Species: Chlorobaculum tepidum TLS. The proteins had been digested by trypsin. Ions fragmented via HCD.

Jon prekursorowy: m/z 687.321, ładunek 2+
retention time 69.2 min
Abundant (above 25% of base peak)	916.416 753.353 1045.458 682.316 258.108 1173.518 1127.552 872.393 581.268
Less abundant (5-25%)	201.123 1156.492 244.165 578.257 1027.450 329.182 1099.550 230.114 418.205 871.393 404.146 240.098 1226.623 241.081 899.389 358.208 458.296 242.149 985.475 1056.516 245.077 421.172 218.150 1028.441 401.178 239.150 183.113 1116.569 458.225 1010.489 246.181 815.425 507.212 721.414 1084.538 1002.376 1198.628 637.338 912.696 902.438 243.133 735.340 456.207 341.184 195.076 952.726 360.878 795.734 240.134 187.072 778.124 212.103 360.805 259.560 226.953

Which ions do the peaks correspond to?
- 418.205: y3
- 581.268: y4
- 682.316: y5
- 753.353: y6
- 916.416: y7
- 1045.458: y8
- 1173.518: y9
- 201.123: b2
- 329.182: b3
- 458.225: b4
- 245.077: y2-NH3
- 401.178: y3-NH3
- 735.340: y6-H2O
- 899.389: y7-NH3
- 1027.450: y8-H2O
- 1028.441: y8-NH3
- 1156.492: y9-NH3
- 578.257: y9-H2O^2+
- 183.113: b2-H2O
- 230.114: internal-QE-CO
- 240.098: internal-QE-H2O
- 242.149: internal-LQ
- 258.108: internal-QE
- 421.172: internal-QEY

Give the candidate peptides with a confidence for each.
SLQEYATYRDQ
Posterior probability: 0.99

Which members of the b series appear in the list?
b2, b3 and b4.